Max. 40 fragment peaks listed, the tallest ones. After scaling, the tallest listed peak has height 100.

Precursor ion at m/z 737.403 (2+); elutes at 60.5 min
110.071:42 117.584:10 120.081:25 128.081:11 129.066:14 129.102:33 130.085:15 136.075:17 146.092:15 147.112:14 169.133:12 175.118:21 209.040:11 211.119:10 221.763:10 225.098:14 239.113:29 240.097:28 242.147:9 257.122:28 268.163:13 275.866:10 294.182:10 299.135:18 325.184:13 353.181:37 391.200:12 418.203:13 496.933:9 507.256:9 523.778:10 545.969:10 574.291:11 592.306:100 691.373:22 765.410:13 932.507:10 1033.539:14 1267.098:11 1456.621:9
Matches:
* QQIATLQVPSNFK (confidence 99%)
Molecular formula: C66H108N18O20 | Intensity explained: 59% | Taxon: Nitrospira moscoviensis | Residues whose order the peaks leave open: I3-T5, L6-Q7, P9-N11
Labelled peaks: 592.31 [y5], 353.18 [b3-NH3], 129.10 [y1-H2O], 239.11 [b2-H2O], 240.10 [b2-NH3], 257.12 [b2], 120.08 [imm. F], 691.37 [y6], 299.14 [int PSN], 130.09 [y1-NH3], 147.11 [y1], 765.41 [b7-H2O], 325.18 [int QVP], 391.20 [y3-NH3], 574.29 [y5-H2O], 932.51 [y8], 294.18 [y2], 242.15 [int QI]

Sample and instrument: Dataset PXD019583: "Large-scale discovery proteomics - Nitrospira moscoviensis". Origin (species): Nitrospira moscoviensis. Sample conditions: run type: fraction series; strain: M-1; genome: NZ_CP011801.1; material: cells; medium: NOB mineral salts medium with nitrite; setting: membrane bioreactor, steady state; extract: soluble protein fraction, high pH reversed-phase fractionated; fraction: high pH fraction 6. Enzyme used for proteolysis: trypsin. Spectra from Q Exactive.